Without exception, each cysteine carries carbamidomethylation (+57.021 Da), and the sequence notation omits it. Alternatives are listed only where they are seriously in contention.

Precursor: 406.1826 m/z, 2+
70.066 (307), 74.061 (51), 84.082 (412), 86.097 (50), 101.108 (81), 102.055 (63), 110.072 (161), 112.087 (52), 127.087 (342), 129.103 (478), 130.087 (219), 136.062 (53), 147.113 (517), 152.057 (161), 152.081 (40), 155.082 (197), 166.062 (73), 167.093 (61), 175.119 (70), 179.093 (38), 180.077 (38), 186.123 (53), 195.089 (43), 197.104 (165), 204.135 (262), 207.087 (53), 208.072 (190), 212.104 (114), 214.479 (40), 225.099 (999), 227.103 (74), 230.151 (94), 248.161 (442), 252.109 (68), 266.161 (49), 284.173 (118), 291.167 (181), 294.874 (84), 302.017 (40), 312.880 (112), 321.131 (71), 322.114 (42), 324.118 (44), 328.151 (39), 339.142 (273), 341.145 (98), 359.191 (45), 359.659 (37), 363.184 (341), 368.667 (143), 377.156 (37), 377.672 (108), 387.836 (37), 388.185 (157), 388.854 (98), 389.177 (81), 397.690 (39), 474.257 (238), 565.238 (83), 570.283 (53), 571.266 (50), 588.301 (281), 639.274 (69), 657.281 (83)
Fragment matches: 147.113 y1 +K, 284.173 y2 +H, 657.281 y5 +EED, 377.672 y6++ +P, 155.082 b2 +GP, 129.103 y1-H2O, 130.087 y1-NH3, 266.161 y2-H2O, 639.274 y5-H2O, 368.667 y6-H2O++, 127.087 a2, 70.066 immonium P, 84.082 immonium K-NH3, 101.108 immonium K, 102.055 immonium E, 110.072 immonium H
Putative peptide: GPEEDHK (probable)
Theoretical neutral mass: 810.3508 Da; Precursor mass error: -0.2 ppm; Explained intensity: 36%; Backbone bonds with an ion: 4 of 6; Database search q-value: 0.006; From protein: Ubiquinol-cytochrome c reductase complex assembly factor 2 (UQCC2, Q9BRT2); Taxon: Homo sapiens

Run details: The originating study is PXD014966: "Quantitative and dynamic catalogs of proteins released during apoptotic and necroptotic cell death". The material is from Homo sapiens. The sample: time: 3 h; method: label-free. Enzymatic digestion was performed using trypsin. Fragmentation used: HCD.